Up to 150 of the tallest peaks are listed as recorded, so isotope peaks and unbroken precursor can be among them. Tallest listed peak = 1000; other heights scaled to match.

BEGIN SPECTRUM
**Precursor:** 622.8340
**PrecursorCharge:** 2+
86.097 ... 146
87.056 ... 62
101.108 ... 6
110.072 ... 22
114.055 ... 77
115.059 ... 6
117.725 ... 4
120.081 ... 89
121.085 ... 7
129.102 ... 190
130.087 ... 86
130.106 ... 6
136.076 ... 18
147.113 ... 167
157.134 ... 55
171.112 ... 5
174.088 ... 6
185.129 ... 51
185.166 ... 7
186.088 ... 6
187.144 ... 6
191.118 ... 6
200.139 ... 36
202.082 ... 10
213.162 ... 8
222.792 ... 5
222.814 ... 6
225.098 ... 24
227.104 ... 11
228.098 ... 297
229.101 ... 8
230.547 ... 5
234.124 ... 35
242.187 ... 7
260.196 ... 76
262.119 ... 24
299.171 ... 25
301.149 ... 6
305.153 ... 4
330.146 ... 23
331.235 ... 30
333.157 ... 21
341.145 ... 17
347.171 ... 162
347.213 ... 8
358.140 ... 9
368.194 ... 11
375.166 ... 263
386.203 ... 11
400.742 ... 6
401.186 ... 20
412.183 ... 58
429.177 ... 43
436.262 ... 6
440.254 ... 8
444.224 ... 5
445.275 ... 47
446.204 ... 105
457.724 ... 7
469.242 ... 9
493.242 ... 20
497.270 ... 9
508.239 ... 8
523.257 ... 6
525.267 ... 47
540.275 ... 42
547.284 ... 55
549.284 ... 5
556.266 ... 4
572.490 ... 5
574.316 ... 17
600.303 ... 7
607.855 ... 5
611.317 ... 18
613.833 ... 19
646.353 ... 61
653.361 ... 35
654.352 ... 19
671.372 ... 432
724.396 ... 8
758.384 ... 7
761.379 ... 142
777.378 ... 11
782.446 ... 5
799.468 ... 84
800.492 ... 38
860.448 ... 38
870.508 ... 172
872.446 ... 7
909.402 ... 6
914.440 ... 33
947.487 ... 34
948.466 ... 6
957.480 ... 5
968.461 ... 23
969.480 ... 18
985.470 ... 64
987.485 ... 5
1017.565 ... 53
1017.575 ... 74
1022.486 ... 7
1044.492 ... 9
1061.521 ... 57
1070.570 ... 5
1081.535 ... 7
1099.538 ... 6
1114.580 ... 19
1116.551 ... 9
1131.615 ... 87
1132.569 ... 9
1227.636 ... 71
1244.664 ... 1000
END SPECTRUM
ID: [+42.0106]-ANFAKPENALK (0.99)
Modifications: acetylation on the N-terminus
Formula: C56H89N15O17
Calculated monoisotopic mass: 1243.6561 Da
Error: -2.1 ppm
Intensity explained: 81%
Cleavages seen: 10 of 10
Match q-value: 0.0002
Precursor neutral mass: 1243.653 Da
Stretches of unproven order: none
Peak assignments:
* 1244.66 = p
* 671.37 = y6
* 228.10 = b2
* 375.17 = b3
* 129.10 = y1-H2O
* 870.51 = y8
* 147.11 = y1
* 347.17 = a3
* 86.10 = imm. L/I
* 446.20 = b4
* 120.08 = imm. F
* 1131.62 = y10
* 130.09 = y1-NH3
* 799.47 = y7
* 114.06 = b1
* 260.20 = y2
* 1017.58 = y9
* 985.47 = b9
* 87.06 = imm. N
* 412.18 = internal PENA
* 157.13 = internal AL-CO
* 185.13 = internal AL
* 525.27 = internal PENAL
* 445.28 = y4
* 429.18 = b4-NH3
* 200.14 = internal AK
* 234.12 = internal NF-CO
* 653.36 = y6-H2O
* 914.44 = b8
* 331.24 = y3
* 299.17 = internal NAL
* 262.12 = internal NF
* 968.46 = b9-NH3
* 333.16 = internal NFA
* 493.24 = b9 2+
* 654.35 = y6-NH3
* 1114.58 = y10-NH3
* 613.83 = p-H2O 2+
* 574.32 = y5
* 341.15 = internal PEN
* 227.10 = internal PE
* 469.24 = internal KPEN
* 358.14 = b3-NH3
* 229.10 = b2 13C
* 121.09 = imm. F 13C
* 1081.54 = b10-NH3
* 242.19 = y2-H2O
* 457.72 = b8 2+
* 101.11 = imm. K
* 186.09 = internal NA
* 130.11 = y1-H2O 13C
* 115.06 = b1 13C
* 782.45 = y7-NH3
* 957.48 = a9

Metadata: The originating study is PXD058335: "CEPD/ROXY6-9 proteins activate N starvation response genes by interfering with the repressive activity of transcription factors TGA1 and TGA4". Sample organism: Arabidopsis thaliana. Sample details: strain: Col-0; material: root; treatment: biotin 150 µM, 1 h; extract: streptavidin pull-down of biotinylated proteins. Digestion protease: trypsin. Spectra from Q Exactive HF. The software merged each recognised isotope cluster into one peak at charge 1.